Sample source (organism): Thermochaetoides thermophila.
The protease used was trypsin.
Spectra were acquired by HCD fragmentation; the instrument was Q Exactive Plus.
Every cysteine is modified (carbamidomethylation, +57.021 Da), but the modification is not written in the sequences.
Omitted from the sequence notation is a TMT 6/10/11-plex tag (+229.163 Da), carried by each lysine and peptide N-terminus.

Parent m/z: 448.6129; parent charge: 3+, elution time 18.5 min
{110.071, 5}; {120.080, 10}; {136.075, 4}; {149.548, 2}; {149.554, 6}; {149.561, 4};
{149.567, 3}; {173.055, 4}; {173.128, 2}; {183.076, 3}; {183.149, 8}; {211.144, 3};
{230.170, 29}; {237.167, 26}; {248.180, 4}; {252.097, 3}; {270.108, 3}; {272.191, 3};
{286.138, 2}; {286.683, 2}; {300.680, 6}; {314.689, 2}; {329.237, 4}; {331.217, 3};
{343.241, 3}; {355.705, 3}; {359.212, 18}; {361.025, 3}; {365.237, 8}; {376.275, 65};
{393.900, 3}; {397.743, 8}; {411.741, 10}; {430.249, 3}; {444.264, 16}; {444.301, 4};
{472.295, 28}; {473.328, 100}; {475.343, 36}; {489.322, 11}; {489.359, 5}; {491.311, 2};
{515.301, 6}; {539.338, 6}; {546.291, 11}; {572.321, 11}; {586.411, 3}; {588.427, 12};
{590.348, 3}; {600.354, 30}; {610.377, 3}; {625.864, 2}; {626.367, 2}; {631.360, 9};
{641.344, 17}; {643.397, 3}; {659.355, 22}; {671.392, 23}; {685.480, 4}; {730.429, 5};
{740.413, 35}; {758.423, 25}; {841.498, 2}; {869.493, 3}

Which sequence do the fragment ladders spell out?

A precursor at m/z 448.6129 with charge 3+ means a neutral mass of 1342.817 Da.

Stepping through the y ions from the C-terminus, beginning from water plus a proton (19.018):
y1 376.275: +357.257 = K(+229.16)
y2 473.328: +97.053 = P
y3 586.411: +113.083 = L/I
Remaining mass between the last y ion and MH+: 757.41 = an unread stretch

b ladder from the N-terminus, baseline proton = 1.007:
b1 359.212: +358.205 = E with the terminal +229.16
b2 472.295: +113.083 = L/I
b3 600.354: +128.059 = Q
b4 671.392: +71.038 = A
b5 758.423: +87.031 = S
MH+ less water exceeds the last b ion by 567.39, corresponding to an unread stretch

Peptide: EIQASLPK | calculated mass: 1342.823 Da. The masses do not tell L from I, so that choice is not read from the ladders.

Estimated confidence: secure, 99%
Explained peaks: 183.149: int LP-CO; 211.144: int LP; 230.170: cleaved tag; 237.167: y2++; 331.217: a1; 359.212: b1; 376.275: y1; 444.301: a2; 472.295: b2; 473.328: y2; 586.411: y3; 600.354: b3; 643.397: a4; 671.392: b4; 730.429: a5; 740.413: b5-H2O; 758.423: b5